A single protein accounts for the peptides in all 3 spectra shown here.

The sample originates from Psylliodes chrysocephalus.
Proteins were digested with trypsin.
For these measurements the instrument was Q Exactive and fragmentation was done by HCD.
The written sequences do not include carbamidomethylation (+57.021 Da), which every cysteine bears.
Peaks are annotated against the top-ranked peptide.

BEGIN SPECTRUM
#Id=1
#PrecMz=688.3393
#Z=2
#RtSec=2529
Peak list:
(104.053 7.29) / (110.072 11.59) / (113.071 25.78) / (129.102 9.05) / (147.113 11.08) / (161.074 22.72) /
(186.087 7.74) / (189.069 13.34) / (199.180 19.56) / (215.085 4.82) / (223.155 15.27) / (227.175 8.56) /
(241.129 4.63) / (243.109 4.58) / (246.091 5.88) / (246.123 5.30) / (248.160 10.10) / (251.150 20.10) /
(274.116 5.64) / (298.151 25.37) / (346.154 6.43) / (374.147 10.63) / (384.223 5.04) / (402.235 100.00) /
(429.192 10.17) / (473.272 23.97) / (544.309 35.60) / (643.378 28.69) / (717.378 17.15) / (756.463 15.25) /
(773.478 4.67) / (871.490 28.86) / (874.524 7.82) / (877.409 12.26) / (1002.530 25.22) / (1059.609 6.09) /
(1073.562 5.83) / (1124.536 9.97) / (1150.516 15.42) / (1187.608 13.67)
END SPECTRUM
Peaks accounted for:
147.113: y(1) +K
248.160: y(2) +T
402.235: y(4) +PG
473.272: y(5) +A
544.309: y(6) +A
643.378: y(7) +V
756.463: y(8) +L
871.490: y(9) +D
1002.530: y(10) +M
1073.562: y(11) +A
1187.608: y(13) +GG
189.069: b(2) +GM
246.091: b(3) +G
374.147: b(5) +GA
129.102: y(1)-H2O
384.223: y(4)-H2O
161.074: a(2)
346.154: a(5)
186.087: int. GGA
104.053: M immonium
Peptide: GMGGAMDLVAAPGTK
Estimated confidence: confident
Close rivals: nothing close

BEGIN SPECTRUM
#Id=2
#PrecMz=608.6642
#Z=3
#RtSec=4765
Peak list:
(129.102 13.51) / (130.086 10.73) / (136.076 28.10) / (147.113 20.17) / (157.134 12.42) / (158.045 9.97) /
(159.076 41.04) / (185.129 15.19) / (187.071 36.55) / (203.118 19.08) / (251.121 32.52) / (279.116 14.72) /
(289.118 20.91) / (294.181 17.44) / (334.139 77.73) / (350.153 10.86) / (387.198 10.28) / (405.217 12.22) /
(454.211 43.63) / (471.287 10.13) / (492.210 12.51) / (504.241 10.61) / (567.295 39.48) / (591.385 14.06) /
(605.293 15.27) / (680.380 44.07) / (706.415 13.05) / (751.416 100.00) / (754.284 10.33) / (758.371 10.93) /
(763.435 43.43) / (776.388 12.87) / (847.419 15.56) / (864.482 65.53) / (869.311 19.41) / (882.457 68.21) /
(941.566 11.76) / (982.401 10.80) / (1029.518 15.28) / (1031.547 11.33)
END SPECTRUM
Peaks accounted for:
147.113: y(1) +K
591.385: y(5)
706.415: y(6) +D
763.435: y(7) +G
864.482: y(8) +T
405.217: b(3) +QYI
776.388: b(6) +LEE
847.419: b(7) +A
129.102: y(1)-H2O
130.086: y(1)-NH3
387.198: b(3)-H2O
758.371: b(6)-H2O
334.139: int. DFA
136.076: Y immonium
Peptide: QYILEEAITGDFALIK
Estimated confidence: confident
Close rivals: nothing close

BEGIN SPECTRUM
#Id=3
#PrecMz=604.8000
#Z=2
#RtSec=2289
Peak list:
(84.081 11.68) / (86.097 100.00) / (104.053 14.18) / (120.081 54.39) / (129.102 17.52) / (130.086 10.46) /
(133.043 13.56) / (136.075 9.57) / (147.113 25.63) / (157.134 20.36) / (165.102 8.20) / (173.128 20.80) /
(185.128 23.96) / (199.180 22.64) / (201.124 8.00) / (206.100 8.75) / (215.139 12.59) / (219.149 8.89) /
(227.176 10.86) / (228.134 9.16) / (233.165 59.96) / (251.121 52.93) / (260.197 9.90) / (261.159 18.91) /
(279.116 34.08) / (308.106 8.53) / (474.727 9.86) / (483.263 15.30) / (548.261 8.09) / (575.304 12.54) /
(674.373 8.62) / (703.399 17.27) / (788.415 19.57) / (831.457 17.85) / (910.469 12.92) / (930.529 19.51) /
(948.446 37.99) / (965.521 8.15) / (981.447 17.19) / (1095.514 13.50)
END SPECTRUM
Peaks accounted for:
147.113: y(1) +K
260.197: y(2) +I
575.304: y(5) +EDA
674.373: y(6) +V
788.415: y(7) +N
948.446: y(8) +C
474.727: y(8)^2+
1095.514: y(9) +F
548.261: y(9)^2+
261.159: b(2) +IF
129.102: y(1)-H2O
130.086: y(1)-NH3
233.165: a(2)
157.134: int. AI-CO
185.128: int. AI
308.106: int. FC
84.081: K-NH3 immonium
86.097: L/I immonium
120.081: F immonium
133.043: C(cam) immonium
Peptide: IFCNVEDAIK
Estimated confidence: confident
Close rivals: nothing close

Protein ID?
Succinyl-CoA:3-ketoacid-coenzyme A transferase (PSYICH_LOCUS3813, A0A9P0G913).

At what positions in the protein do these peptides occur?
IFCNVEDAIK (45-54), QYILEEAITGDFALIK (199-214), GMGGAMDLVAAPGTK (427-441).

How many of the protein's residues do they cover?
41/527 residues (8%).